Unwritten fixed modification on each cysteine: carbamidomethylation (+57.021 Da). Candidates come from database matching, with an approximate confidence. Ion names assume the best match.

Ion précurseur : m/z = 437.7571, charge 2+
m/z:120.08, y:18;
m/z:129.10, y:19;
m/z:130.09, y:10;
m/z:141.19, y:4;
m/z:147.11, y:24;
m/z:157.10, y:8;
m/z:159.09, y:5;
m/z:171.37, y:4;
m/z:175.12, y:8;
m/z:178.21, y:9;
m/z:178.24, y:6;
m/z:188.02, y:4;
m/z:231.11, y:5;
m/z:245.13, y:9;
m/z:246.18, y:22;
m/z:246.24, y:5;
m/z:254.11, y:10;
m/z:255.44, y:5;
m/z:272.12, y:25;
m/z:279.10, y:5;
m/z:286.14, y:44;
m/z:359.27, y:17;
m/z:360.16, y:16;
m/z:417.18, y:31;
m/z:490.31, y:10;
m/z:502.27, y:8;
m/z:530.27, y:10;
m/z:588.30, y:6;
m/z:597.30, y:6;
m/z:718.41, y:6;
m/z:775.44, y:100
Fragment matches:
129.10 a(2)
130.09 y(1)-NH3
147.11 y(1)
157.10 b(2)
245.13 internal-IM
246.18 y(2)
254.11 b(3)-H2O
272.12 b(3)
286.14 internal-GDI
359.27 y(3)
360.16 internal-DIM
417.18 internal-GDIM
490.31 y(4)
718.41 y(6)
775.44 y(7)
Putative peptide: VGDIMIVK
P(correct): 0.99
Modifications: none; Elemental formula: C39H71N9O11S; Theoretical neutral mass: 873.4994 Da; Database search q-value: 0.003; Protein match: Purine nucleoside phosphorylase (LOC113496055, A0A7E5VS26); Protein positions: 167-174; Measured neutral mass: 873.500 Da; Order not fixed by the main ion series: none

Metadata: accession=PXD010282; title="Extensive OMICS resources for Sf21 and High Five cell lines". Organisms in this study: Spodoptera frugiperda and Trichoplusia ni. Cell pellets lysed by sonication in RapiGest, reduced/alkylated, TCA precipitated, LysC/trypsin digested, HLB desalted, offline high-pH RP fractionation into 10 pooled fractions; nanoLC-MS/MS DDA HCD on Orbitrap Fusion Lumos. Sample details: strain: High Five; material: cells; extract: tryptic peptides, high pH reversed-phase prefractionated; method: MaxQuant Andromeda peak list, HCD FTMS. Proteins were cut into peptides with trypsin. Multiply charged fragments may be listed at their singly charged m/z, since the data were charge-deconvoluted.